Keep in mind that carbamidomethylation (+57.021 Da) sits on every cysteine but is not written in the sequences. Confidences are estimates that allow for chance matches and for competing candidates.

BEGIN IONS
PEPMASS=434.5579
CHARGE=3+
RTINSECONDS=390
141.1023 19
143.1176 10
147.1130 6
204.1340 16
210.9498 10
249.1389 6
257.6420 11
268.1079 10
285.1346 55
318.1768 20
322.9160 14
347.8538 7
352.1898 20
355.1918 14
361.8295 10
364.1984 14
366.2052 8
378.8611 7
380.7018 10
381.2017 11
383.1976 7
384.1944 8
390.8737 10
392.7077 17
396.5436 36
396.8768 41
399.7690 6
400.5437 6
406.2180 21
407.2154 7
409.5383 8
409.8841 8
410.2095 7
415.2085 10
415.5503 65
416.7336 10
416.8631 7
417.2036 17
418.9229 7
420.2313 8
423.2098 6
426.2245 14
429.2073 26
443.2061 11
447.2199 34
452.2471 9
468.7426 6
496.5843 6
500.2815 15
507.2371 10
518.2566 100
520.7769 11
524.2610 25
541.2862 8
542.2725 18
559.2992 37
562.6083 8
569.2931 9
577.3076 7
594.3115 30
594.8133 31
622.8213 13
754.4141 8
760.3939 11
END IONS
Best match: FHGTVK(gg)AENGK
Est. probability: 0.99
PTMs: a diglycine remnant of ubiquitin on K6
Molecular formula: C56H88N18O18
Mass error: -0.4 ppm
Explained intensity: 37%
Source protein: Glyceraldehyde-3-phosphate dehydrogenase (GAPDH, P04406)
Protein positions: 56-66
Species: Homo sapiens
Stretches of unproven order: F1-H2, G3-T4
Peaks accounted for:
y(1)+ 147.1130
y(2)+ 204.1340
b(2)+ 285.1346
y(3)+ 318.1768
y(6)++ 380.7018
b(6)-NH3++ 384.1944
b(6)++ 392.7077
a(4)+ 415.2085
y(4)-H2O+ 429.2073
b(4)+ 443.2061
y(4)+ 447.2199
internal GTVK(gg) 500.2815
y(5)+ 518.2566
b(5)-H2O+ 524.2610
b(5)+ 542.2725
y(6)+ 760.3939

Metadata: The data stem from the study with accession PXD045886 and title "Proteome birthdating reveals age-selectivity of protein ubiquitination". Biological source: Homo sapiens. Conditions of this sample: treatment: vehicle (DMSO). Proteins were digested with trypsin. MS instrument: Orbitrap Fusion Lumos | fragmentation: HCD.